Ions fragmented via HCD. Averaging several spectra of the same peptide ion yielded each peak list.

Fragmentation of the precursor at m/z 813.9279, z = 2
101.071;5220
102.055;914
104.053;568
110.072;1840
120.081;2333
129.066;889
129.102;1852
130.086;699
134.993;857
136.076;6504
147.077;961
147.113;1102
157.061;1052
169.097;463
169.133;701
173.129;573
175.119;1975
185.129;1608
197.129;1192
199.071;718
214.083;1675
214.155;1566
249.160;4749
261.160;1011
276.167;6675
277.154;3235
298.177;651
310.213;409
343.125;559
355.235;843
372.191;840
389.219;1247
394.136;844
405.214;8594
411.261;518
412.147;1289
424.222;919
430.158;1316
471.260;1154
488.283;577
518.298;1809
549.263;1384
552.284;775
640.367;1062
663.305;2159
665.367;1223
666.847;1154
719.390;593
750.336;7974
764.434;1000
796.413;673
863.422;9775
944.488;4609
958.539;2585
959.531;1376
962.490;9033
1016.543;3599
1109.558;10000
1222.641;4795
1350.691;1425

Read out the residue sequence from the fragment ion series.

Charge 2+ and m/z 813.9279 put the neutral mass of the precursor at 1625.841 Da.

We read the y series from the C-terminus, starting from water plus a proton (19.018):
y1 175.119: +156.101 = R
y2 276.167: +101.048 = T
y ion 549.263: +273.096 = a gap that could be S + W
y ion 663.305: +114.042 = N
y ion 750.336: +87.031 = S
y ion 863.422: +113.086 = L/I
y ion 962.490: +99.068 = V
y ion 1109.558: +147.068 = F
y ion 1222.641: +113.083 = L/I
y ion 1350.691: +128.050 = Q
Last y ion to MH+: 276.16 = a gap that could be L/I + Y

b series, N-terminal end first, starting from the mass of a proton (1.007):
b2 277.154: +276.147 = a gap that could be L/I + Y
b3 405.214: +128.060 = Q
b4 518.298: +113.084 = L/I
b5 665.367: +147.069 = F
b6 764.434: +99.067 = V

What the steps support is [gap 276.147]QLFVLSN[gap 273.096]TR; they leave the rest open. L is written for L/I.

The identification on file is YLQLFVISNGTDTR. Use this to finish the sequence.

YL weighs 276.147, for the gap of 276.147.
GTD weighs 273.096, for the gap of 273.096.
Peptide mass: 1625.841 Da (calculated).

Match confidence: 99%
Assigned peaks:
m/z 101.07: immonium Q
m/z 120.08: immonium F
m/z 136.08: immonium Y
m/z 175.12: y1
m/z 249.16: a2
m/z 261.16: internal LF
m/z 276.17: y2
m/z 277.15: b2
m/z 355.24: internal LQL
m/z 372.19: internal ISNG
m/z 389.22: internal QLF
m/z 405.21: b3
m/z 488.28: internal QLFV
m/z 518.30: b4
m/z 549.26: y5
m/z 663.31: y6
m/z 665.37: b5
m/z 666.85: y12-H2O^2+
m/z 750.34: y7
m/z 764.43: b6
m/z 863.42: y8
m/z 944.49: y9-H2O
m/z 962.49: y9
m/z 1109.56: y10
m/z 1222.64: y11
m/z 1350.69: y12